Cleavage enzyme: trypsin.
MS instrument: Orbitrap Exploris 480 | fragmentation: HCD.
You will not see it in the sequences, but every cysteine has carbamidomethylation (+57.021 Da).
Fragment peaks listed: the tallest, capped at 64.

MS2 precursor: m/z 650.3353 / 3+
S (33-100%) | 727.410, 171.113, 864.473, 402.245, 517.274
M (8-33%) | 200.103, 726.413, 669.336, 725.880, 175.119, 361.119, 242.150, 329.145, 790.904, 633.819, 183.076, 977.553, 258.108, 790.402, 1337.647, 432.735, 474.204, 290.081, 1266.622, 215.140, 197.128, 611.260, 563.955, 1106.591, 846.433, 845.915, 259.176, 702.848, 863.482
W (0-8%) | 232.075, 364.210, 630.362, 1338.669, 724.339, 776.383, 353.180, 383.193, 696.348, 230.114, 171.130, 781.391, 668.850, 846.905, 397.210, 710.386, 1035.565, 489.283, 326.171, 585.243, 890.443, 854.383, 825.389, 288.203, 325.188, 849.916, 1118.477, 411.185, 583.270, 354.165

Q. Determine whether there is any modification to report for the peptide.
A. Yes. Reportable: deamidation on N14.

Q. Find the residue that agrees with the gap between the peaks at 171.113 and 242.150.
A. With a residue mass of 71.037, alanine (A) matches the gap of 71.037.

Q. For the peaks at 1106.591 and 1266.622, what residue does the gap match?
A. With a residue mass of 160.031, cysteine (C) with carbamidomethylation matches the gap of 160.031.

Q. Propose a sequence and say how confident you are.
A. GLAQEIACEIHPLN[Deamidated]NLR
Probability: 95%

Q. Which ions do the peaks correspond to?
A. 171.113 (b2), 175.119 (y1), 200.103 (internal-AQ), 230.114 (internal-QE-CO), 232.075 (internal-AC), 242.150 (b3), 258.108 (internal-QE), 288.203 (y2), 290.081 (internal-CE), 326.171 (internal-PLN[Deamidated]), 329.145 (internal-AQE), 353.180 (b4-NH3), 361.119 (internal-ACE), 364.210 (y6++), 402.245 (y3), 432.735 (y7++), 474.204 (internal-EIAC), 489.283 (y8++), 517.274 (y4), 630.362 (y5), 633.819 (y10++), 669.336 (y11++), 710.386 (y6-NH3), 725.880 (y12++), 727.410 (y6), 781.391 (y13-H2O++), 790.402 (y13++), 790.904 (y13++ isotope), 825.389 (b8-H2O), 845.915 (y14-NH3++), 864.473 (y7), 977.553 (y8), 1106.591 (y9), 1266.622 (y10), 1337.647 (y11)

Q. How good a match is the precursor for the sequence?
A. The calculated m/z is 650.3352, so the error is +0.2 ppm.